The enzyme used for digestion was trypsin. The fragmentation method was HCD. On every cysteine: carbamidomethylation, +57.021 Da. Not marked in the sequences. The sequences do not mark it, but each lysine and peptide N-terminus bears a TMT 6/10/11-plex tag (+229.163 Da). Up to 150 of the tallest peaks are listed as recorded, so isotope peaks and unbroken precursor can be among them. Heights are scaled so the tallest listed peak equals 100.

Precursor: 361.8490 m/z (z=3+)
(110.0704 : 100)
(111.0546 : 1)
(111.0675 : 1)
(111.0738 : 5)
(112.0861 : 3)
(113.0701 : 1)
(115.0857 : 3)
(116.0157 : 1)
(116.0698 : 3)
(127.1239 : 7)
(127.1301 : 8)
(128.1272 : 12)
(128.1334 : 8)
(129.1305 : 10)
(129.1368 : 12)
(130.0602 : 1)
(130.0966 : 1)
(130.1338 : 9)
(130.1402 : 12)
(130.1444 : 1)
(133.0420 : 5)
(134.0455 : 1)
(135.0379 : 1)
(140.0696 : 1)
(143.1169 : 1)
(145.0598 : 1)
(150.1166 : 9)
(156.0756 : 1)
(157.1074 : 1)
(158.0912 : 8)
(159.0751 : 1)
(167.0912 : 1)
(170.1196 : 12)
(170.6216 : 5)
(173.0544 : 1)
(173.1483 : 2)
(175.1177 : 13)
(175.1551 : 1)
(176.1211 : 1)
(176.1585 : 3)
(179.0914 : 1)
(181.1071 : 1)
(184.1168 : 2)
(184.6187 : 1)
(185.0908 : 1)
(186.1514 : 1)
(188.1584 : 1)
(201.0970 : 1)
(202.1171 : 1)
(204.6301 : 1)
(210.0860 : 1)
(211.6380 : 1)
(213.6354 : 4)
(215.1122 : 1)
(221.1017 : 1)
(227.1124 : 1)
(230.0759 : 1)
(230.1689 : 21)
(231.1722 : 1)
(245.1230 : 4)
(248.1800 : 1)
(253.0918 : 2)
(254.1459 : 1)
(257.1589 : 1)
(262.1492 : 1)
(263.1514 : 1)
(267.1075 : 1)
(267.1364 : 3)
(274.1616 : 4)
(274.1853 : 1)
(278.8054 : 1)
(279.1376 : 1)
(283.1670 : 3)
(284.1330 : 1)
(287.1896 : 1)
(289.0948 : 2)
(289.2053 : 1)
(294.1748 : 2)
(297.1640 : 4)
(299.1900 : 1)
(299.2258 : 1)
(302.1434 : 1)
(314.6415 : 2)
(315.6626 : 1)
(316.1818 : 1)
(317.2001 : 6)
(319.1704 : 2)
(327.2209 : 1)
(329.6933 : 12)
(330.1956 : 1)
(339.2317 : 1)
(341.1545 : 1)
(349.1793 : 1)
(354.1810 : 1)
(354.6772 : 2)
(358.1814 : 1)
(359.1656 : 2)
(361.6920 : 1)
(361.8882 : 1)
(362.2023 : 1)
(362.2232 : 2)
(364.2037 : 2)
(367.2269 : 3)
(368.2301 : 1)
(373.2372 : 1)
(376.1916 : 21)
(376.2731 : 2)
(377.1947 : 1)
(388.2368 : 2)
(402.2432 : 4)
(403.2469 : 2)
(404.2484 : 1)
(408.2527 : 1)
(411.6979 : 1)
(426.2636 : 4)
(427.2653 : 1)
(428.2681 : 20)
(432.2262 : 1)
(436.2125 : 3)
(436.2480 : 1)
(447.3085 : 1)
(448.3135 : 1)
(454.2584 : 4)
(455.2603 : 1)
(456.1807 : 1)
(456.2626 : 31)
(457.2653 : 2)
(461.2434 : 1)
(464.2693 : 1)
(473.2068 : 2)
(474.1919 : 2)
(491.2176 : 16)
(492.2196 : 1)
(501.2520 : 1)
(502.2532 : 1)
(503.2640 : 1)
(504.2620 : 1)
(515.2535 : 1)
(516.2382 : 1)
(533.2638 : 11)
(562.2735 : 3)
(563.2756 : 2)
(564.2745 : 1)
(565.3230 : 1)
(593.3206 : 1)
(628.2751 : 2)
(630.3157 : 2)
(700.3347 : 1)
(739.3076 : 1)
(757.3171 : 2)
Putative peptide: PEHDGGSR
Assignment confidence: 99%
Other contenders: none in contention
PTMs: only the fixed ones
Chemical formula: C41[13C]4H71N14[15N]O16
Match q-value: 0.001
Fragment annotation:
immonium H: 110.0704
immonium H iso1: 111.0738
immonium R-NH3: 112.0861
reporter: 127.1239
reporter: 127.1301
reporter: 128.1272
reporter: 128.1334
reporter: 129.1305
reporter: 129.1368
reporter: 130.1338
reporter: 130.1402
reporter: 130.1444
int(GS): 145.0598
y1-H2O: 157.1074
y1-NH3: 158.0912
int(DG): 173.0544
y1: 175.1177
y1 iso1: 176.1211
int(DGG): 230.0759
tag ion: 230.1689
tag ion iso1: 231.1722
y2-NH3: 245.1230
int(HD): 253.0918
y2: 262.1492
int(EH): 267.1075
b3^2: 297.1640
a1: 299.2258
y3-NH3: 302.1434
y6^2: 314.6415
y3: 319.1704
b1: 327.2209
b4^2: 354.6772
y4-H2O: 358.1814
y4-NH3: 359.1656
y4: 376.1916
y4 iso1: 377.1947
b6^2: 411.6979
a2: 428.2681
b2: 456.2626
b2 iso1: 457.2653
y5-H2O: 473.2068
y5-NH3: 474.1919
y5: 491.2176
y5 iso1: 492.2196
a3: 565.3230
b3: 593.3206
y6: 628.2751
y7-H2O: 739.3076
y7: 757.3171